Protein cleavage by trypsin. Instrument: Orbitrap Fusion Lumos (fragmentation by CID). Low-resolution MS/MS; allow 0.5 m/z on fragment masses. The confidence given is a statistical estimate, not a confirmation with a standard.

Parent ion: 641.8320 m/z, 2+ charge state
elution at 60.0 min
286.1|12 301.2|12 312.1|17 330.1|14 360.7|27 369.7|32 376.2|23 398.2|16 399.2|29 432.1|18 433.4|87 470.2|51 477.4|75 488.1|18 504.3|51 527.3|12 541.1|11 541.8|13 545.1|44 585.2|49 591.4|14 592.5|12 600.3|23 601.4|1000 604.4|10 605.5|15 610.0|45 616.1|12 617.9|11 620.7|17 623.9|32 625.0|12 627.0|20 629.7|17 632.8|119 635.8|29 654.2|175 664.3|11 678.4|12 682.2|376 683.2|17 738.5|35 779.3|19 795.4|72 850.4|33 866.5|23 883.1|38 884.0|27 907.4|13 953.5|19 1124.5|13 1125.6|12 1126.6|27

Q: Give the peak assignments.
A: 369.7 is y5++ | 376.2 is y1 | 399.2 is b4-H2O | 433.4 is y2 | 470.2 is b5-H2O | 477.4 is y8++ | 504.3 is y3 | 545.1 is b6 | 585.2 is y10++ | 601.4 is y4 | 632.8 is precursor-H2O++ | 654.2 is a7 | 682.2 is b7 | 683.2 is b7 M+1 | 738.5 is y5 | 795.4 is y6 | 850.4 is b9 | 866.5 is y7

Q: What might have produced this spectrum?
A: [Acetyl]-ASESAGHPAGK[TMT6plex]
How sure: 99%